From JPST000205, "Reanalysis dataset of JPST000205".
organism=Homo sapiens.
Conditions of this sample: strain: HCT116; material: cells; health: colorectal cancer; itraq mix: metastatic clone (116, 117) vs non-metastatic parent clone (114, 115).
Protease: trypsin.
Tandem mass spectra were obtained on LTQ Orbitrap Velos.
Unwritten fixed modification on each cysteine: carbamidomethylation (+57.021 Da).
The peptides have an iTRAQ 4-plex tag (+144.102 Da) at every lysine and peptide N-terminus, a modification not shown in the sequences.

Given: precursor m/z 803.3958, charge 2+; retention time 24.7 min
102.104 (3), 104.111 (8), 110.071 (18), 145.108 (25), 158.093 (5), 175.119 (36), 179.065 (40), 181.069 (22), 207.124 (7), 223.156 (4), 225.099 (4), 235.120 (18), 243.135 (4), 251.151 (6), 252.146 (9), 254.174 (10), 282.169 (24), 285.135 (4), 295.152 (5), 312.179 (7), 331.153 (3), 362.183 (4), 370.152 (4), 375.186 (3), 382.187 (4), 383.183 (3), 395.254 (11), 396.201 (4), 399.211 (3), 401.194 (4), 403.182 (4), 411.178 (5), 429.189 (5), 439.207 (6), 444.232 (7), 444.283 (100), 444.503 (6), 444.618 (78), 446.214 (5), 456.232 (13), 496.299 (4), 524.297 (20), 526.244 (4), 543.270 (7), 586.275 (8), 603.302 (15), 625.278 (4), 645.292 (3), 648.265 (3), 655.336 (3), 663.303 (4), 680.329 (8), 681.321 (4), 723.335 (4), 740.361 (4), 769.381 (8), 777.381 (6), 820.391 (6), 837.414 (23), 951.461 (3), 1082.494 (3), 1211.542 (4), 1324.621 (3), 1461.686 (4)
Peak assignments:
y1 +R	175.119
y2 +H	312.179
y3 +S	399.211
y4 +G	456.232
y5 +F	603.302
y6 +H	740.361
y7 +P	837.414
y8 +N	951.461
y9 +M	1082.494
y10 +E	1211.542
y11 +L	1324.621
b1 +H	282.169
b2 +L	395.254
b3 +E	524.297
b4 +M	655.336
b5 +N	769.381
y1-NH3	158.093
y2-NH3	295.152
y3-NH3	382.187
y4-NH3	439.207
y5-NH3	586.275
y6-NH3	723.335
y7-NH3	820.391
a1	254.174
a3	496.299
internal HFGS	429.189
internal PHFGS	526.244
internal PHFGSH	663.303
immonium H	110.071
tag ion	145.108
Putative peptide: HLEMNPHFGSHR - firm, 99%
Modified residues: only the fixed ones
Elemental formula: C67[13C]3H104N23[15N]O18S
Theoretical neutral mass: 1604.7752 Da
Precursor error: +1.1 ppm
Backbone bonds with an ion: 11 of 11
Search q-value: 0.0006
Organism: Homo sapiens
Observed mass: 1604.777 Da